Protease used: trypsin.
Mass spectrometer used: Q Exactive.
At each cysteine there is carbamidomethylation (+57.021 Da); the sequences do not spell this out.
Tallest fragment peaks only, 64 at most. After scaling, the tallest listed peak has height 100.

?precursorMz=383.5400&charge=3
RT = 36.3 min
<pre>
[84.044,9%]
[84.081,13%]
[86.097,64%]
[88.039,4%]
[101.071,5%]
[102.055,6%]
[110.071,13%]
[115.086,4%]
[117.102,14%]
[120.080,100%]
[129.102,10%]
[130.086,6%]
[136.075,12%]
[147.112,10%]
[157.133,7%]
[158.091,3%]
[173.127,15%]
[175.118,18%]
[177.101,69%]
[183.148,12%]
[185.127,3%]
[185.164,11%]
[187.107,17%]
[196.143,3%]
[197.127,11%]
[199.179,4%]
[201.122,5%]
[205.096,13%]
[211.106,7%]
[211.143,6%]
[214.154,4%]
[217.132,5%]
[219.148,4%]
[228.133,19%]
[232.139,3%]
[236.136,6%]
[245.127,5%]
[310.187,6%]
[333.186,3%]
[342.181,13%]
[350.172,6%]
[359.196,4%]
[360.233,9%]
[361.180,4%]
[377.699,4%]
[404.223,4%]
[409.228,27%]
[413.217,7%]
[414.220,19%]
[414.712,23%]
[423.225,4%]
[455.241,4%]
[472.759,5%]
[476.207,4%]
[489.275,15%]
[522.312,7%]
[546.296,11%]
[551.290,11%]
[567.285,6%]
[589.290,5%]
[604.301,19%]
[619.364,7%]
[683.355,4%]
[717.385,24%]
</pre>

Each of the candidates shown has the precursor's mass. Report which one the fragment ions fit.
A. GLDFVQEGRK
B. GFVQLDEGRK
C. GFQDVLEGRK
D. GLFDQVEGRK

Answer: B
Series b and y, matched ions: 4 for A, 10 for B, 6 for C and 4 for D.

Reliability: near certain, 99%
Peak assignments: 120.080 -> Imm-F | 177.101 -> a(2) | 86.097 -> Imm-L/I | 717.385 -> y(6) | 414.712 -> y(7)-NH3 2+ | 228.133 -> int VQ | 414.220 -> y(7)-H2O 2+ | 604.301 -> y(5) | 489.275 -> y(4) | 84.081 -> Imm-K-NH3 | 205.096 -> b(2) | 546.296 -> y(9) 2+ | 129.102 -> y(1)-H2O | 147.112 -> y(1) | 84.044 -> Imm-E-H2O | 360.233 -> y(3) | 102.055 -> Imm-E | 236.136 -> y(4)-H2O 2+ | 130.086 -> y(1)-NH3 | 472.759 -> y(8) 2+ | 101.071 -> Imm-Q | 423.225 -> y(7) 2+ | 88.039 -> Imm-D | 359.196 -> y(6) 2+